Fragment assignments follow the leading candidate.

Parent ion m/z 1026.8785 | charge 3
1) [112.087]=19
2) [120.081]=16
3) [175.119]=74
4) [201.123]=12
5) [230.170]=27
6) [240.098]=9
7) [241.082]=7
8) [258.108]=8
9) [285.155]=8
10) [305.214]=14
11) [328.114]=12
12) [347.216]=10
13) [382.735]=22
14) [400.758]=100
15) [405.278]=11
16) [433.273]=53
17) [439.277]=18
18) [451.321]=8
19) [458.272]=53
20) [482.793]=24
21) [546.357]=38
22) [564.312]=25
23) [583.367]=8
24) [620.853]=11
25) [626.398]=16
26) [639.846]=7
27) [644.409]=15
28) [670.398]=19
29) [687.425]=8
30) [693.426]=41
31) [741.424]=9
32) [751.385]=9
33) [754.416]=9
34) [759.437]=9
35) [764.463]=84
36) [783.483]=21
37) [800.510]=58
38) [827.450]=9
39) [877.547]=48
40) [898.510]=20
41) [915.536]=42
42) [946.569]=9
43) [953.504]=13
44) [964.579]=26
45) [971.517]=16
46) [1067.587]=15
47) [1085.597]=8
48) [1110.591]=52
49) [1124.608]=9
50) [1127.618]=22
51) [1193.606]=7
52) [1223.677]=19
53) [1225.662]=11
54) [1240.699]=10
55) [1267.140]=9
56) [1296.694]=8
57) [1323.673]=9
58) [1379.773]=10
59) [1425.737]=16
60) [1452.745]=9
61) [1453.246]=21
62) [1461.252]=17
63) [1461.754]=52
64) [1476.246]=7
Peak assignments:
175.119	y1
687.425	y6
800.510	y7
400.758	y7^2+
915.536	y8
458.272	y8^2+
1127.618	y10
564.312	y10^2+
1240.699	y11
620.853	y11^2+
827.450	y15^2+
1193.606	y22^2+
1267.140	y23^2+
1323.673	y24^2+
433.273	b1
546.357	b2
693.426	b3
764.463	b4
877.547	b5
964.579	b6
1124.608	b7
1225.662	b8
1296.694	b9
1425.737	b10
1452.745	b24^2+
583.367	y5-NH3
783.483	y7-NH3
898.510	y8-NH3
1110.591	y10-NH3
1223.677	y11-NH3
1379.773	y13-NH3
754.416	y14-NH3^2+
946.569	b6-H2O
405.278	a1
201.123	int LS
240.098	int EQ-H2O
258.108	int EQ
285.155	int QGV
328.114	int PDD
112.087	immonium R-NH3
120.081	immonium F
305.214	intact tag
1453.246	b24^2+ iso1
Matches:
#1 (+304.21)-QLFALSC(+57.02)TAEEQGVLPDDLSGVIRR (0.99)
Theoretical neutral mass: 3077.6140 Da
Precursor mass error: -0.1 ppm
Backbone bonds with an ion: 16 of 24
Source protein: Guanine nucleotide-binding protein G(i) subunit alpha-2 (GNAI2, P04899)
Protein positions: 106-130
Species: Homo sapiens
Neutral mass: 3077.614 Da
Order not shown by the fragments: E11-V14, P16-D17, S20-R24

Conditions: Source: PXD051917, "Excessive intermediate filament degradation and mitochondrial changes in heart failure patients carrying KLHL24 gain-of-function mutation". The sample is from Homo sapiens. The proteins were cleaved with trypsin. Fragmentation: HCD; instrument: Orbitrap Exploris 480.